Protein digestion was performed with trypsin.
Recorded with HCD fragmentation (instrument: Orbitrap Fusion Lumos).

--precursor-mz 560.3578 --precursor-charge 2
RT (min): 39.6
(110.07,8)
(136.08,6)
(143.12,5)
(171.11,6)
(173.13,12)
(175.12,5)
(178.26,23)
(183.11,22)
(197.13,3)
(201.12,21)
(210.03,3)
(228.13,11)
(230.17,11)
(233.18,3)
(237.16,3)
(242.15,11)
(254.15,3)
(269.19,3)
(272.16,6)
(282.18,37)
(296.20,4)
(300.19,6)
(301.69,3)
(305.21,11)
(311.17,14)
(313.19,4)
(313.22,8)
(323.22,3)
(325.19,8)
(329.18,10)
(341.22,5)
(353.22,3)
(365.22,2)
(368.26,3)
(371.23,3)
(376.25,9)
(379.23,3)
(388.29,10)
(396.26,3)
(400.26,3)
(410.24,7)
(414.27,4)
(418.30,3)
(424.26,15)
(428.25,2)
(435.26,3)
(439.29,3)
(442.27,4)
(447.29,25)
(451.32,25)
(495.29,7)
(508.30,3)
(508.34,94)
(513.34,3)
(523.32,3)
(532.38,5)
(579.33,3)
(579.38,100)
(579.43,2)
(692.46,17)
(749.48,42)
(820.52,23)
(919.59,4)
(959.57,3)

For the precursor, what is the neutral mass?
1118.701 Da, i.e. (m/z − 1.00728) × 2.

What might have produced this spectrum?
VTVAGLAGK[TMTpro], probability 99%

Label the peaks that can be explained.
y1+ 451.32
y2+ 508.34
y3+ 579.38
y4+ 692.46
y5+ 749.48
y6+ 820.52
y7+ 919.59
b2+ 201.12
b3+ 300.19
b4+ 371.23
b5+ 428.25
b2-H2O+ 183.11
b3-H2O+ 282.18
b4-H2O+ 353.22
b5-H2O+ 410.24
b6-H2O+ 523.32
a2+ 173.13
a5+ 400.26
VA-CO internal 143.12
VA internal 171.11
VAG internal 228.13
AGL internal 242.15
TVA-H2O internal 254.15
TVA internal 272.16
AGLA internal 313.19
TVAG internal 329.18
VAGL internal 341.22
whole tag 305.21

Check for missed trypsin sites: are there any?
Missed cleavages: none.